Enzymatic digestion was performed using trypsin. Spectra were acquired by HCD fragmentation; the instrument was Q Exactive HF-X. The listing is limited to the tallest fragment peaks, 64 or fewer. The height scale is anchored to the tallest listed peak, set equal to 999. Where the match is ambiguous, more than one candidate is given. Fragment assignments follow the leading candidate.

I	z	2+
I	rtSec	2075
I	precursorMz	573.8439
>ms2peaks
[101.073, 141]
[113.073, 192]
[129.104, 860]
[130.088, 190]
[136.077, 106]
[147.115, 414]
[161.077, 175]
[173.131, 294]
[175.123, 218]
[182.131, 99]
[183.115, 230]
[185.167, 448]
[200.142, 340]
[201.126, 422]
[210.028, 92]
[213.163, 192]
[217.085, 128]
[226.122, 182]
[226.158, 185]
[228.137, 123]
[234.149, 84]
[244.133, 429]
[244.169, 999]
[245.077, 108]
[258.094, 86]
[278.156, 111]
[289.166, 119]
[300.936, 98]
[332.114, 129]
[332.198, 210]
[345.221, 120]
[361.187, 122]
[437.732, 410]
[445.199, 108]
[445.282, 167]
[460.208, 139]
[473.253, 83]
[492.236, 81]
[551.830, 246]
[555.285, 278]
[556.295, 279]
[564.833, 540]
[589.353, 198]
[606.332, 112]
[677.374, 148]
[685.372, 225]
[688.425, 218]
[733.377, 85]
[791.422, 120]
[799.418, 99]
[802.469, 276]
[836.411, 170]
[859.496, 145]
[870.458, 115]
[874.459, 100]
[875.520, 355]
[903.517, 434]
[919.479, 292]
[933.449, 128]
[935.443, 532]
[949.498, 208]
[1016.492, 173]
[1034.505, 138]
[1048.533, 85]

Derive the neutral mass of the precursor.
1145.673 Da. Working: subtract the proton mass 1.00728 from the m/z, then multiply by 2.

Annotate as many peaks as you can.
* 244.169 = y2
* 129.104 = y1-H2O
* 564.833 = precursor-H2O++
* 903.517 = b8
* 147.115 = y1
* 875.520 = a8
* 802.469 = b7
* 688.425 = b6
* 589.353 = b5
* 130.088 = y1-NH3
* 226.158 = y2-H2O
* 345.221 = y3
* 136.077 = Y immonium
* 473.253 = b4-NH3

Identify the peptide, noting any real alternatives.
1. RGIYVVNTPK | near certain, 99%

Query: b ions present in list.
b5, b6, b7 and b8.

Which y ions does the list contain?
y1, y2 and y3.

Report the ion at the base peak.
m/z 244.169 is labelled y2, which refers to the last 2 residues (PK), charge 1+.

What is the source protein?
Phosphoglycerate dehydrogenase (KII88_07140, A0AB35G0J6, Leuconostoc gelidum), residues 86 to 95; number of other genes with the same peptide: 2.